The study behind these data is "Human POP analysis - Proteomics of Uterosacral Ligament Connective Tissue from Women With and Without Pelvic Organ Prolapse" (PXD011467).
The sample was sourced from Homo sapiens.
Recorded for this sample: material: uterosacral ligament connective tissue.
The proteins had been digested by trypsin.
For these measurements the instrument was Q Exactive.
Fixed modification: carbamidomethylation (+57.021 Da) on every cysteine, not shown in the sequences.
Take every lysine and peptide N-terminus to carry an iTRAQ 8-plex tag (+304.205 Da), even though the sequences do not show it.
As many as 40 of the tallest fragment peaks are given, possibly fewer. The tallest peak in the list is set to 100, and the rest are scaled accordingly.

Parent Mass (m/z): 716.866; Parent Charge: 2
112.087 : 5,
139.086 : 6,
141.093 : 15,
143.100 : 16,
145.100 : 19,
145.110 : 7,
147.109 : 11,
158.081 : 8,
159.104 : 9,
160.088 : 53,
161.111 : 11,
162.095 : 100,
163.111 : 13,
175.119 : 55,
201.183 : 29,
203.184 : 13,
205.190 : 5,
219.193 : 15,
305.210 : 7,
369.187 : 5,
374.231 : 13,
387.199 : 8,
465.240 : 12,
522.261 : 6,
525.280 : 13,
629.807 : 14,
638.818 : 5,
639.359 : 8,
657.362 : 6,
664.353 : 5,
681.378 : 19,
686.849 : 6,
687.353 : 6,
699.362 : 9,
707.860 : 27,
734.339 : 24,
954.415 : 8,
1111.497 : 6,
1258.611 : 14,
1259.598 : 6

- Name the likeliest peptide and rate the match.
  CGPDVGRPDR (98%)

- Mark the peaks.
  175.119  y1
707.860  precursor-H2O^2
734.339  b4
681.378  y6-H2O
629.807  b9^2
1258.611  b9
525.280  y4-H2O
465.240  b1
387.199  y3
305.210  intact tag
522.261  b2
112.087  immonium R-NH3
369.187  y3-H2O

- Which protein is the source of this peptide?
  Transgelin (TAGLN, Q01995), residues 38 to 47.